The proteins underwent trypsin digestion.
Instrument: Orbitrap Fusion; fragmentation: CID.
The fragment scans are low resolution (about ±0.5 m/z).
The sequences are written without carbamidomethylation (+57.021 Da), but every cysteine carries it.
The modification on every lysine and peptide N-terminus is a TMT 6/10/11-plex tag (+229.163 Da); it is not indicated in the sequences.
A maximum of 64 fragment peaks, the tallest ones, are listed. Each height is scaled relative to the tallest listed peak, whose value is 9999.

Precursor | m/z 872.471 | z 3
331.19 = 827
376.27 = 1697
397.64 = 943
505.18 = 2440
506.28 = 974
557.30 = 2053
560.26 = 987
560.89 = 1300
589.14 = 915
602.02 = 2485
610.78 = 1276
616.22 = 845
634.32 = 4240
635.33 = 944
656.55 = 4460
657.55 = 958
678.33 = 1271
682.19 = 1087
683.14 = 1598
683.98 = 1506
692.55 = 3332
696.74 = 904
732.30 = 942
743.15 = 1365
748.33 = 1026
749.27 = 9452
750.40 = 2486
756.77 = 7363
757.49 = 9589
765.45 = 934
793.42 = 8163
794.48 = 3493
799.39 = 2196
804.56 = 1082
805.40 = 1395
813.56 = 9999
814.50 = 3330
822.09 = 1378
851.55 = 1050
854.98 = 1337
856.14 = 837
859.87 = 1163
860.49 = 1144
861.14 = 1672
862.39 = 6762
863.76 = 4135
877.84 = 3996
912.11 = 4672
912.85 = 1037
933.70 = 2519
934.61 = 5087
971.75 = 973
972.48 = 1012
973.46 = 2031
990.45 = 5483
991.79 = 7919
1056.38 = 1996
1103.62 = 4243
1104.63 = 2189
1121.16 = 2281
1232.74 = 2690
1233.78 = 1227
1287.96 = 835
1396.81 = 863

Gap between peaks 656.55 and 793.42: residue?
With a residue mass of 137.06, histidine (H) matches the gap of 136.87.

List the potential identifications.
TLIVHPDNTYEIQIDEEK [0.99]

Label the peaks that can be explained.
b1 (331.19), y1 (376.27), y2 (505.18), y2 iso1 (506.28), b3 (557.30), b8++ (560.26), b9++ (610.78), y3-H2O (616.22), y3 (634.32), y3 iso1 (635.33), b4 (656.55), b4 iso1 (657.55), b10++ (692.55), y4-NH3 (732.30), y4 (749.27), y4 iso1 (750.40), b11++ (756.77), a5 (765.45), b5 (793.42), b5 iso1 (794.48), b12-H2O++ (804.56), b12++ (813.56), y5 (862.39), y12++ (863.76), b13++ (877.84), y13++ (912.11), y6-H2O (972.48), y6-NH3 (973.46), y6 (990.45), b15++ (991.79), b16++ (1056.38), y7 (1103.62), y7 iso1 (1104.63), y8 (1232.74), y8 iso1 (1233.78)

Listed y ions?
y1, y2, y3, y4, y5, y6, y7, y8, y12 and y13.